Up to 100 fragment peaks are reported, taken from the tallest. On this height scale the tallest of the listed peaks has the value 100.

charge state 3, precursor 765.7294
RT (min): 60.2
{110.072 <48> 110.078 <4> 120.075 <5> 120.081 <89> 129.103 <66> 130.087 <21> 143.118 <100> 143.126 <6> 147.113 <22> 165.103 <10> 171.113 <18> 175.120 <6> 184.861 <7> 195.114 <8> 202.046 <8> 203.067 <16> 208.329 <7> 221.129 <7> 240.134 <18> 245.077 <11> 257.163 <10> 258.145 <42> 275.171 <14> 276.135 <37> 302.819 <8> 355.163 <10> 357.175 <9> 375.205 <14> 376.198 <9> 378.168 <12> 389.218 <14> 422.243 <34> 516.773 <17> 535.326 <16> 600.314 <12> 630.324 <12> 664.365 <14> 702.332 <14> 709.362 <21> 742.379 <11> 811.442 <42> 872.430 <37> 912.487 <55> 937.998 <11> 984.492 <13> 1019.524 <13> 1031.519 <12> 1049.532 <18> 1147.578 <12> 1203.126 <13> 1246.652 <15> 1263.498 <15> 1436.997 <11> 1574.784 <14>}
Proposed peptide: GLSDEEKLFQVHTFEIFQK
Reliability: 99%
PTMs: none; Precursor mass error: +3.5 ppm; Backbone bonds with an ion: 13 of 18; Protein match: Transmembrane and coiled-coil domain-containing protein 3 (TMCO3, Q6UWJ1); Protein's organism: Homo sapiens; Precursor neutral mass: 2294.166 Da; Order taken from the database: G1-L2, D4-L8
Marked peaks: 147.11: y1; 275.17: y2; 422.24: y3; 535.33: y4; 664.37: y5; 811.44: y6; 912.49: y7; 1049.53: y8; 171.11: b2; 258.15: b3; 872.43: b8; 1019.52: b9; 1147.58: b10; 1246.65: b11; 129.10: y1-H2O; 130.09: y1-NH3; 257.16: y2-H2O; 1031.52: y8-H2O; 630.32: y10-NH3²⁺; 240.13: b3-H2O; 355.16: b4-H2O; 143.12: a2; 203.07: SD internal; 245.08: DE internal; 276.14: FQ internal; 375.21: FQV internal; 378.17: TFE internal; 389.22: LFQ internal; 110.07: Imm-H; 120.08: Imm-F

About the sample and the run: This sample is of Homo sapiens origin. Peptide fragmentation: HCD.